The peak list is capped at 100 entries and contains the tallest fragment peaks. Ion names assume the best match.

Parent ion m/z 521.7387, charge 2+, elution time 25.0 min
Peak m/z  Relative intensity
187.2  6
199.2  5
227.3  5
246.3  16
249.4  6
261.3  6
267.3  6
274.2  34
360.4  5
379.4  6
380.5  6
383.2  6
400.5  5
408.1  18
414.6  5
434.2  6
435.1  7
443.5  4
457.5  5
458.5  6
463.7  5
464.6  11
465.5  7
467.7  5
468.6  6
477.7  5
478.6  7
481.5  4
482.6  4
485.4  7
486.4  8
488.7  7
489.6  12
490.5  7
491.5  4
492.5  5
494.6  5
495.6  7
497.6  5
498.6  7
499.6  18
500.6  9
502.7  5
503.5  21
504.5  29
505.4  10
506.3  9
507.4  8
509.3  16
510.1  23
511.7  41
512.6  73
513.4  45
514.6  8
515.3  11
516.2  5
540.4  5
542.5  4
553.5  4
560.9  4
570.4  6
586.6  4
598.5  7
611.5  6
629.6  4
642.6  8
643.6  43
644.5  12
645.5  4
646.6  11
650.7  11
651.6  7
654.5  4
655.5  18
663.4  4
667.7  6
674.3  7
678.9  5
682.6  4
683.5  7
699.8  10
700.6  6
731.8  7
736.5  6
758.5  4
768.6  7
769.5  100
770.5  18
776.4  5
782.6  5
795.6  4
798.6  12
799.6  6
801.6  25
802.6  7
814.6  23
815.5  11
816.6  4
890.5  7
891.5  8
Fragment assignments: 267.3: y2 +NK(+6), 540.4: y4 +C(cam)L, 655.5: y5 +D, 769.5: y6 +N, 274.2: b2 +SW, 503.5: b4 +ND, 663.4: b5 +C(cam), 776.4: b6 +L, 890.5: b7 +N, 485.4: b4-H2O, 246.3: a2, 512.6: precursor-H2O²⁺, 770.5: y6 13C
Putative peptide: SWNDC(cam)LNK(+6)
Est. probability: 0.99
Mods: carbamidomethylation on C5 and a heavy SILAC label on K8
Molecular formula: C37[13C]6H65N13O15S
Theoretical neutral mass: 1041.4645 Da
Precursor error: -1.6 ppm
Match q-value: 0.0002
Protein: FACT complex subunit SPT16 (SUPT16H, Q9Y5B9)
Position in protein: 149-156
Protein's organism: Homo sapiens
Order not shown by the fragments: S1-W2

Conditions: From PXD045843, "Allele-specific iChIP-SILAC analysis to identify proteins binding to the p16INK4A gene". The sample analysed here came from Homo sapiens. The sample: strain: HCT116; material: cells; treatment: anti-FLAG immunoprecipitation (iChIP of p16INK4A locus). Enzyme: trypsin. The spectra come from LTQ Orbitrap Velos, and fragmentation was by CID. Expect fragment mass errors of up to 0.5 m/z.